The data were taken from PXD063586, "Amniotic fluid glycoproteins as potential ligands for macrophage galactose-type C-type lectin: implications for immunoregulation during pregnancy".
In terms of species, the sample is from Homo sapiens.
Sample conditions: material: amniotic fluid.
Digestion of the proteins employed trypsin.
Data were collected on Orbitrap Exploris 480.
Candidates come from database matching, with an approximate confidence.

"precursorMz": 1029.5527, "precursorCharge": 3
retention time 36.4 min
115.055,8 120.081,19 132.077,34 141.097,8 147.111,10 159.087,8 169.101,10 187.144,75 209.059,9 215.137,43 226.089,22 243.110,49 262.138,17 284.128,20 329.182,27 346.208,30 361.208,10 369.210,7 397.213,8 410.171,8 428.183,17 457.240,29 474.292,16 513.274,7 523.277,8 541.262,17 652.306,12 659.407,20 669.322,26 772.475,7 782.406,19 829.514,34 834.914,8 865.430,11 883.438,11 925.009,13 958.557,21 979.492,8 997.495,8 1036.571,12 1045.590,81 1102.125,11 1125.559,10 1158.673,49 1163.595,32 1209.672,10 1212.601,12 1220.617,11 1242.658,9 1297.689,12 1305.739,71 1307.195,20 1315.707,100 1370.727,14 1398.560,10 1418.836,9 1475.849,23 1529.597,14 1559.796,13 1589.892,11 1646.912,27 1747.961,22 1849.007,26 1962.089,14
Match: TLNQPDSQLQLTTGNGLFLSEGLK(+57.02)LVDK (probable)
Mods: carbamidomethylation on K24
Chemical formula: C135H224N36O46
Calculated monoisotopic mass: 3085.6295 Da
Mass error: +2.2 ppm
Bonds covered: 23 of 27
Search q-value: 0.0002
Source protein: Alpha-1-antitrypsin (SERPINA1, P01009)
Location: 126-153
Neutral mass: 3085.636 Da
Residues the ladder does not order: T1-L2, P5-D6, S7-Q8, G22-L23
Annotation: 120.081 -> imm(F), 147.111 -> y1, 187.144 -> a2, 215.137 -> b2, 243.110 -> int NQ, 262.138 -> y2, 329.182 -> b3, 361.208 -> y3, 457.240 -> b4, 474.292 -> y4, 541.262 -> int PDSQL, 659.407 -> y5, 669.322 -> b6, 829.514 -> y7, 925.009 -> y17^2, 958.557 -> y8, 979.492 -> b9-18, 997.495 -> b9, 1036.571 -> y19-18^2, 1045.590 -> y9, 1102.125 -> y20^2, 1125.559 -> b10, 1158.673 -> y10, 1209.672 -> y22^2, 1220.617 -> b11-18, 1305.739 -> y11, 1315.707 -> y24^2, 1370.727 -> y25-18^2, 1418.836 -> y12, 1475.849 -> y13, 1589.892 -> y14, 1646.912 -> y15, 1747.961 -> y16, 1849.007 -> y17, 1962.089 -> y18